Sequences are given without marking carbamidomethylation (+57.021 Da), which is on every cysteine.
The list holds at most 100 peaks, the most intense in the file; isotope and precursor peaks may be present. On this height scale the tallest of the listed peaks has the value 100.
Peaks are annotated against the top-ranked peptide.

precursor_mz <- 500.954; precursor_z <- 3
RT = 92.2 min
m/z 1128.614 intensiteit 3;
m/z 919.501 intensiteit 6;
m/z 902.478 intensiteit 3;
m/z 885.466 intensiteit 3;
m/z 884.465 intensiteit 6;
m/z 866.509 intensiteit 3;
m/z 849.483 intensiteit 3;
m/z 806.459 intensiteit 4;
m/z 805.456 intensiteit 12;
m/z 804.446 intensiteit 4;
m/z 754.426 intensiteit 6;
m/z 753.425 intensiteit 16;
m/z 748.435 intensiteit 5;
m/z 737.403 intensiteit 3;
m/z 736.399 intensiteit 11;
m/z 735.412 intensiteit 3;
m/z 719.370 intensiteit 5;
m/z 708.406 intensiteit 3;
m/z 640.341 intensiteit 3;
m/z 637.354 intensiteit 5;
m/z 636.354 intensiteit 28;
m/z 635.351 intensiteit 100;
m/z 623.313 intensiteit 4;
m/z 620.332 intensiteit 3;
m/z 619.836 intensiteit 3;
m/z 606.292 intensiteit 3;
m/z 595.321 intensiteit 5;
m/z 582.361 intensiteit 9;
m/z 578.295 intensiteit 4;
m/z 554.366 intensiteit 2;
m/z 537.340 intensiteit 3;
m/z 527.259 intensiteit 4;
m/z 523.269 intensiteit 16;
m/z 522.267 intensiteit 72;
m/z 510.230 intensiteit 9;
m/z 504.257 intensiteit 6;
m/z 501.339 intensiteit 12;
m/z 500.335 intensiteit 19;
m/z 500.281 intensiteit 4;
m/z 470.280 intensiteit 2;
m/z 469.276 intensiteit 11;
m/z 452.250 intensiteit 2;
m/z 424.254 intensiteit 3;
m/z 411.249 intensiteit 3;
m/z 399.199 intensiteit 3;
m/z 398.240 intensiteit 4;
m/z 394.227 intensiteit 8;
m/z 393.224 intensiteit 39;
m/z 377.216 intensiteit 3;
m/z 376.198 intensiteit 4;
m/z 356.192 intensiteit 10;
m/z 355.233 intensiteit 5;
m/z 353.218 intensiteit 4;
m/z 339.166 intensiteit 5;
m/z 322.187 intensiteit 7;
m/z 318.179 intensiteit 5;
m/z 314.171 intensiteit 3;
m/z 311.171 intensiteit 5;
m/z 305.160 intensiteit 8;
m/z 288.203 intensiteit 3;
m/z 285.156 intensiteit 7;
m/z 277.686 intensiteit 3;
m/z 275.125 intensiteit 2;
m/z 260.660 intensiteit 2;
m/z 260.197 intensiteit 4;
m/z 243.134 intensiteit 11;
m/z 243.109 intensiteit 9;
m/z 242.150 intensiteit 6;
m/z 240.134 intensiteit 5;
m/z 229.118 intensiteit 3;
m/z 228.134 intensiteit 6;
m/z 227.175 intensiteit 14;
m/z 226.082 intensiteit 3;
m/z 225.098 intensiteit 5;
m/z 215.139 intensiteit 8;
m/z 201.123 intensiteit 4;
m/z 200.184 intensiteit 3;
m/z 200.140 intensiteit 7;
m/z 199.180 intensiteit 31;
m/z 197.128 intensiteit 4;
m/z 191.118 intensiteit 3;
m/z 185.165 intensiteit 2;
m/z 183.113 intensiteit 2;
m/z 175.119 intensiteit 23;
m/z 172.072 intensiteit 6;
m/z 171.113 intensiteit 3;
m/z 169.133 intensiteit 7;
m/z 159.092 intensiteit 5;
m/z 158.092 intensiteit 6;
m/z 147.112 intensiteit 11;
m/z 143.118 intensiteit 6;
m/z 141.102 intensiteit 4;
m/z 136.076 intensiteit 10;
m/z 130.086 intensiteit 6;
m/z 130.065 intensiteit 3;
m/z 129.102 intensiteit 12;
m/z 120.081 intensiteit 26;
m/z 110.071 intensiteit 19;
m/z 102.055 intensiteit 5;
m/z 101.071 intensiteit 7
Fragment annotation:
- 175.119: y1 +R
- 322.187: y2 +F
- 393.224: y3 +A
- 522.267: y4 +E
- 635.351: y5 +I
- 318.179: y5++
- 748.435: y6 +I
- 805.456: y7 +G
- 919.501: y8 +N
- 227.175: b2 +LL
- 355.233: b3 +Q
- 469.276: b4 +N
- 582.361: b5 +I
- 753.425: b7 +NG
- 866.509: b8 +I
- 158.092: y1-NH3
- 305.160: y2-NH3
- 376.198: y3-NH3
- 504.257: y4-H2O
- 902.478: y8-NH3
- 1128.614: y10-H2O
- 452.250: b4-NH3
- 735.412: b7-H2O
- 736.399: b7-NH3
- 849.483: b8-NH3
- 199.180: a2
- 554.366: a5
- 143.118: GI-CO internal
- 171.113: GI internal
- 172.072: NG internal
- 200.140: NI-CO internal
- 215.139: IE-CO internal
- 228.134: NI internal
- 242.150: LQ internal
- 243.109: QN internal
- 243.134: IE internal
- 285.156: ING internal
- 314.171: IEA internal
- 356.192: LQN internal
- 398.240: INGI internal
- 399.199: NING internal
- 101.071: imm. Q
- 102.055: imm. E
- 120.081: imm. F
- 200.184: a2 13C
- 394.227: y3 13C
- 470.280: b4 13C
- 523.269: y4 13C
- 636.354: y5 13C
- 637.354: y5 13C2
- 737.403: b7-NH3 13C
- 754.426: b7 13C
- 806.459: y7 13C
Possible peptides:
* LLQNINGIIEAFR [high, 99%]
PTMs: none | Elemental formula: C68H113N19O19 | Matched intensity: 72% | Source protein: Cornulin (CRNN, Q9UBG3) | Observed mass: 1499.840 Da | Order taken from the database: none

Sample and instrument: The sample was sourced from Homo sapiens. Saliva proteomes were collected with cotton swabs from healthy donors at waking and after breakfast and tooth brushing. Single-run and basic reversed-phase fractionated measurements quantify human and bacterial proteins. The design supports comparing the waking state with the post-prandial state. The sample: material: saliva; clinical group: healthy; fraction: 7. Fragmented using HCD.